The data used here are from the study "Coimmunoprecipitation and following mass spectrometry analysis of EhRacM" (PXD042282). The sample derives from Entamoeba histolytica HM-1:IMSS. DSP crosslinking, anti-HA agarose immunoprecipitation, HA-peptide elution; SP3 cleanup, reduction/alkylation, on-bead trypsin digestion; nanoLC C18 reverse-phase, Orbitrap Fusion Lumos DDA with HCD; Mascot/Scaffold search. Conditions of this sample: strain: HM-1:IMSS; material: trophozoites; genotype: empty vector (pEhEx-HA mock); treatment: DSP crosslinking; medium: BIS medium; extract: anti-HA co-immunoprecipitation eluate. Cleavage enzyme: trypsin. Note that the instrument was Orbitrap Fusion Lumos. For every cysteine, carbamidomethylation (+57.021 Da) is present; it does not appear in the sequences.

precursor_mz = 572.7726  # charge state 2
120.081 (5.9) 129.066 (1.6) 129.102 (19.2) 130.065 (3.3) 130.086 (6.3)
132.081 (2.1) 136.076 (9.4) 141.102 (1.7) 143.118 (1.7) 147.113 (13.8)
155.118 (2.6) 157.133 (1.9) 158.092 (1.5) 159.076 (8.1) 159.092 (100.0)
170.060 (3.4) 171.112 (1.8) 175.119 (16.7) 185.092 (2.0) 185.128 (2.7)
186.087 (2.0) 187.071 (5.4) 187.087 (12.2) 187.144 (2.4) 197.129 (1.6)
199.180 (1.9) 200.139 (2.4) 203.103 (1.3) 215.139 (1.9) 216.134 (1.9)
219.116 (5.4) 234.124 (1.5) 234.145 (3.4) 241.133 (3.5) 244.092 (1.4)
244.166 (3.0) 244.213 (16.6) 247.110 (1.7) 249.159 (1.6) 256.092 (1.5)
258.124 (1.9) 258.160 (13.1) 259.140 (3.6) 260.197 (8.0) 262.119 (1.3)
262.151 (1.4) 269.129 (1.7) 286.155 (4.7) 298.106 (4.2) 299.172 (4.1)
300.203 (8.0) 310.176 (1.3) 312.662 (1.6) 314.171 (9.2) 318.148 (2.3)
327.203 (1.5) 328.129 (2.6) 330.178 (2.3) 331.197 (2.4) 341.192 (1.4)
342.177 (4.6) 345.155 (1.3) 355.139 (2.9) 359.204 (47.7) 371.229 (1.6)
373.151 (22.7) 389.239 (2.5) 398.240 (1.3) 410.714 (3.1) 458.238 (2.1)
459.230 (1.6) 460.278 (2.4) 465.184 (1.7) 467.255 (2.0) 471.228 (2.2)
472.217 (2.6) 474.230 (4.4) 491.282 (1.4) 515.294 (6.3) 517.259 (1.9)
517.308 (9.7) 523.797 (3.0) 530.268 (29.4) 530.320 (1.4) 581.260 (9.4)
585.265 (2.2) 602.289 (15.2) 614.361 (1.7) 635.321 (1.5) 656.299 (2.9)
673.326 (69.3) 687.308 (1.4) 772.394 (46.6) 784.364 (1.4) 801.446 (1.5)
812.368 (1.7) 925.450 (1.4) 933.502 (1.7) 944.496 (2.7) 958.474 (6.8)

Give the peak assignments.
- 159.092: immonium W
- 673.326: y6
- 359.204: y3
- 772.394: y7
- 373.151: b3
- 175.119: y1
- 602.289: y5
- 258.160: internal-WV-CO
- 159.076: a2
- 958.474: y8
- 187.071: b2
- 286.155: internal-WV
- 342.177: y3-NH3
- 474.230: y4
- 299.172: internal-VAQ
- 355.139: b3-H2O
- 656.299: y6-NH3
- 472.217: b4
- 471.228: y8-NH3^2
- 585.265: y5-NH3
- 185.092: internal-PS
- 258.124: internal-AW
- 171.112: internal-VA
- 143.118: internal-VA-CO
- 158.092: y1-NH3
- 341.192: y3-H2O
- 262.151: y2
- 244.092: internal-QD
- 345.155: a3

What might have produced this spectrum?
DAWVAQDPSR
Conf.: 0.99

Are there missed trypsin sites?
No, none.

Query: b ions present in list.
b2, b3 and b4.